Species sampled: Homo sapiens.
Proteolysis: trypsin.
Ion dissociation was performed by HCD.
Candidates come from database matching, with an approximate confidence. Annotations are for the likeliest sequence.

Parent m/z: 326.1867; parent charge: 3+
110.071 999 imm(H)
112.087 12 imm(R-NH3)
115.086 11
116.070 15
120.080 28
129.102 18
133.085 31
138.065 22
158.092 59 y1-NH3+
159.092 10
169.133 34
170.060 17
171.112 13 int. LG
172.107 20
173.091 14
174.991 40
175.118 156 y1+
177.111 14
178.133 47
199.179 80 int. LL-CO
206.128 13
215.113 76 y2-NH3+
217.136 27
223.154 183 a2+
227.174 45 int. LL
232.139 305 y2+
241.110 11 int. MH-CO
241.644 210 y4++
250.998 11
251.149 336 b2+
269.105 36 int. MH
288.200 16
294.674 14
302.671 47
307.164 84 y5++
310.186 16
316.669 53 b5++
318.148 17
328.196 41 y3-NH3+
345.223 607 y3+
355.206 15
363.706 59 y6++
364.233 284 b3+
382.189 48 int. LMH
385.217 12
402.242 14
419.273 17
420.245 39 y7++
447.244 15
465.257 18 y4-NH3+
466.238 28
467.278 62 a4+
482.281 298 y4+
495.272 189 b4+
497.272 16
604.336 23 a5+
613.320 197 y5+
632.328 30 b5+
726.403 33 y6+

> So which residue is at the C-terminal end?
Arginine, i.e. R.

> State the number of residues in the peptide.
8 residues.

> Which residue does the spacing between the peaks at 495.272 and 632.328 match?
Spacing 137.056 -> histidine (H), residue mass 137.059.

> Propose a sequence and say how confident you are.
HLLMHLGR, probability 0.99

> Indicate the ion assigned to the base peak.
mz=110.071; ion=imm(H); description=the immonium ion of histidine

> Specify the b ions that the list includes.
b2, b3, b4 and b5.

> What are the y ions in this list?
y1, y2, y3, y4, y5, y6 and y7.